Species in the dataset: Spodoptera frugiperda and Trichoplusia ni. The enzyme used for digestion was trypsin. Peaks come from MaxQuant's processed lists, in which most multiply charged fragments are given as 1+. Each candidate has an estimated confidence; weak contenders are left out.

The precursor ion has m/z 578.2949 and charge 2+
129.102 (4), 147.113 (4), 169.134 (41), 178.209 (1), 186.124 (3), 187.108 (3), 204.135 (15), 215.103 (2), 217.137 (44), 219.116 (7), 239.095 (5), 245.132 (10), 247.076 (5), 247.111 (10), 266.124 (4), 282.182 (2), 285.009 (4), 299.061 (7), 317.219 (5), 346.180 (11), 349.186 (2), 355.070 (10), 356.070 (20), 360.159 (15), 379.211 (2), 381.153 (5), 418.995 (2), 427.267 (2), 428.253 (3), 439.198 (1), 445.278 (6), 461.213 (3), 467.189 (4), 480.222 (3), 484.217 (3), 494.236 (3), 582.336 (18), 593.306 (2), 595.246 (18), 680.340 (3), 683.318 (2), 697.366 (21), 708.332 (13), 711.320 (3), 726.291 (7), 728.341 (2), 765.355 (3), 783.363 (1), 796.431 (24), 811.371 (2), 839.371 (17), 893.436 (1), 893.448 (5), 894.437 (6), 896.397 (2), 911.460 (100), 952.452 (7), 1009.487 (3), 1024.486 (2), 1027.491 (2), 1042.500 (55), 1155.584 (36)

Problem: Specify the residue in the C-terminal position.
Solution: It is lysine (K).

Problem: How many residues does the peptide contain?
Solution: 10 residues in total.

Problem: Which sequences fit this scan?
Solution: LMDVDHQIGK
Probability: 0.99

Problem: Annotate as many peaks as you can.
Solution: y1-18 = 129.102 | y1 = 147.113 | y2-18 = 186.124 | y2-17 = 187.108 | y2 = 204.135 | internal DV = 215.103 | a2 = 217.137 | b2 = 245.132 | internal MD = 247.076 | internal HQ = 266.124 | y3 = 317.219 | y6^2+ = 349.186 | b3 = 360.159 | internal HQI = 379.211 | internal DHQ = 381.153 | y4-18 = 427.267 | y4-17 = 428.253 | y4 = 445.278 | internal DVDH = 467.189 | internal VDHQ = 480.222 | internal DHQI = 494.236 | y5 = 582.336 | y6-17 = 680.340 | a6 = 683.318 | y6 = 697.366 | b6 = 711.320 | y7 = 796.431 | b7 = 839.371 | y8-18 = 893.448 | y8-17 = 894.437 | y8 = 911.460 | b8 = 952.452 | b9 = 1009.487 | y9-18 = 1024.486 | y9 = 1042.500 | prec = 1155.584

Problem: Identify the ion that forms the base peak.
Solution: The annotation at m/z 911.460 is y8, which stands for the last 8 residues (DVDHQIGK), charge 1+.

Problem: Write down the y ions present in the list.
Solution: y1, y2, y3, y4, y5, y6, y7, y8 and y9.

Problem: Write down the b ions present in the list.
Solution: b2, b3, b6, b7, b8 and b9.